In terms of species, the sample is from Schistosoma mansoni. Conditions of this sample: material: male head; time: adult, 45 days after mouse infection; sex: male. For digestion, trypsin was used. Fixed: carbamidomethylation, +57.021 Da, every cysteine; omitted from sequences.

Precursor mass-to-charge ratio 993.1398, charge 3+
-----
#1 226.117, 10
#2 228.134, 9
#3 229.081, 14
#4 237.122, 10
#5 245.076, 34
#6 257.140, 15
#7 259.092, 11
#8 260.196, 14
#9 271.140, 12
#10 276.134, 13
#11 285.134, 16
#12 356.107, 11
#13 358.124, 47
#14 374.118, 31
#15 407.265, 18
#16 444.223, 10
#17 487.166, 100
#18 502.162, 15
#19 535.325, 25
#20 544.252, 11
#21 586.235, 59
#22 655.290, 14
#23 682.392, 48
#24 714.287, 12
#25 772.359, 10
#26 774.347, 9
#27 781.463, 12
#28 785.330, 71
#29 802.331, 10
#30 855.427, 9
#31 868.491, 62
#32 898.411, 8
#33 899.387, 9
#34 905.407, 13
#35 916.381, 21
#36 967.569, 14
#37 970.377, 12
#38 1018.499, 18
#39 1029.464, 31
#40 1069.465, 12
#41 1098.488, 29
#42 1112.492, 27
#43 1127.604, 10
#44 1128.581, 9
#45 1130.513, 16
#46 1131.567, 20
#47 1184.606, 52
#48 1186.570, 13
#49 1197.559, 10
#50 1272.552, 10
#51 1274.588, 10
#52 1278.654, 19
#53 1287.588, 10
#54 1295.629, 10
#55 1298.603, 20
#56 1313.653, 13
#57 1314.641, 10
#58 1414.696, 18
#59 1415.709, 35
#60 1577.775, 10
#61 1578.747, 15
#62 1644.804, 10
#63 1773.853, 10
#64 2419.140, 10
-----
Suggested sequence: GNVPASCKEENLTYTEGCVSVFGAFLK [confident]
PTMs: only the fixed ones
Mass error: -0.7 ppm
Cleavages seen: 13 of 26
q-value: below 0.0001
Measured neutral mass: 2976.398 Da
Order not shown by the fragments: G1-V3, P4-T13, G23-A24, L26-K27
Peak annotations: 260.196: y2; 407.265: y3; 535.325: y5; 682.392: y6; 781.463: y7; 868.491: y8; 967.569: y9; 1127.604: y10; 1184.606: y11; 1313.653: y12; 1414.696: y13; 1577.775: y14; 271.140: b3; 1295.629: y12-H2O; 276.134: internal-FGA; 544.252: internal-PASCK